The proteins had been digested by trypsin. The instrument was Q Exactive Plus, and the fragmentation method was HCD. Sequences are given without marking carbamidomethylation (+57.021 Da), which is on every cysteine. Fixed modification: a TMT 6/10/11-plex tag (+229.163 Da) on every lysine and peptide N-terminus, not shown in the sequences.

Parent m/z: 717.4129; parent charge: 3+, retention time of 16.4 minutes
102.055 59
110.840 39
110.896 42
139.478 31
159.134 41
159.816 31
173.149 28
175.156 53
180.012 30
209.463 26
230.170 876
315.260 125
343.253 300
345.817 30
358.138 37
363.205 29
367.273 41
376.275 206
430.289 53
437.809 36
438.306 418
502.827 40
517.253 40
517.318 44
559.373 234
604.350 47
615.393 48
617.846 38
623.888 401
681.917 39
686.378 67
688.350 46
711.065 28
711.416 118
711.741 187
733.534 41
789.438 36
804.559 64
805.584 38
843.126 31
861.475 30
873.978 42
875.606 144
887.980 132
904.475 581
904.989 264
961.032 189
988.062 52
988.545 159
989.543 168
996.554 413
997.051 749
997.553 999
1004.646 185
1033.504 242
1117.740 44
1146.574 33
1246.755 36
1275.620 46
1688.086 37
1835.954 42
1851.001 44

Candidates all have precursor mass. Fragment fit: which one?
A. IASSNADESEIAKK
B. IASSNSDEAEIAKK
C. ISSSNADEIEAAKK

C
Match counts for b and y ions: 6 for A, 13 for B and 21 for C.

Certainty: firm
Fragment ions: 102.055 (imm(E)); 230.170 (cleaved tag); 315.260 (a1); 343.253 (b1); 367.273 (y2 2+); 376.275 (y1); 430.289 (b2); 438.306 (y4 2+); 502.827 (y5 2+); 517.318 (b3); 559.373 (y6 2+); 604.350 (b4); 623.888 (y7 2+); 711.416 (precursor-H2O 3+); 711.741 (precursor-NH3 3+); 733.534 (y2); 789.438 (b6); 804.559 (y3); 875.606 (y4); 887.980 (b13 2+); 1004.646 (y5); 1033.504 (b8); 1117.740 (y6); 1146.574 (b9); 1246.755 (y7); 1275.620 (b10)